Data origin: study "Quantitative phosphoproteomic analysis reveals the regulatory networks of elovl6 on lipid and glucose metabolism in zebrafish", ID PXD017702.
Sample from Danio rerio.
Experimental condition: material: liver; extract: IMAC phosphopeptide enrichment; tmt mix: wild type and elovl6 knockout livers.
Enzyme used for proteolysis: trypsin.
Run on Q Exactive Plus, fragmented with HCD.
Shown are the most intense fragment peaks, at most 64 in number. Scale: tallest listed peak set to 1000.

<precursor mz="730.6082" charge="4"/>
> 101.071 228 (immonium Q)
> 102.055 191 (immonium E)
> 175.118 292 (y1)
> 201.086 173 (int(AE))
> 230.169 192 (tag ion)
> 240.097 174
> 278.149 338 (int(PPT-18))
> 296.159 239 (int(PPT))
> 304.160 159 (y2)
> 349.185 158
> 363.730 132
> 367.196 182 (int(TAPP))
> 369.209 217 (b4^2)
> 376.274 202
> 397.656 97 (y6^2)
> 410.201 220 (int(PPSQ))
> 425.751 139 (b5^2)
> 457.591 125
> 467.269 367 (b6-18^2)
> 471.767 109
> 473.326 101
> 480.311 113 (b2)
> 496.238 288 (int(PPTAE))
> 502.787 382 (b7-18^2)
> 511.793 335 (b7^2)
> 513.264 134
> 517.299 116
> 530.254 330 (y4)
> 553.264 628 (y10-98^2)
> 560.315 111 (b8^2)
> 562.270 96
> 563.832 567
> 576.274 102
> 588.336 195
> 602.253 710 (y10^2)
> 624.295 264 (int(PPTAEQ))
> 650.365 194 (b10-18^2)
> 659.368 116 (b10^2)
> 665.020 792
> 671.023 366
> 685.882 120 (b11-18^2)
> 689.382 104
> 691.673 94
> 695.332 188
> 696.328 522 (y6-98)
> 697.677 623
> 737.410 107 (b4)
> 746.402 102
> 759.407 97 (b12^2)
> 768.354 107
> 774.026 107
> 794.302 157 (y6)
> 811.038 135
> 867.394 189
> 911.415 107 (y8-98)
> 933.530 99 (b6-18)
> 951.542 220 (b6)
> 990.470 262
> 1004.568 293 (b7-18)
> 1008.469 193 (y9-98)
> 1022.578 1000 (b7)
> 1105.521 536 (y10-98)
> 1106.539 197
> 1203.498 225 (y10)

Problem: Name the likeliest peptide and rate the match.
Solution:
#1 [+229.1629]-LHQELTAPPTAEQAPPSQPS[+79.9663]PEER, probability 99%

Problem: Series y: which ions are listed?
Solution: y1, y2, y4, y6 and y10.

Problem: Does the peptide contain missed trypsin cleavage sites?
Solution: There are none.

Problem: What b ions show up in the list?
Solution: b2, b4, b5, b6, b7, b8, b10 and b12.

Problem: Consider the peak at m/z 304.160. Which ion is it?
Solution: m/z 304.160 is y2: the last 2 residues (ER), charge 1+.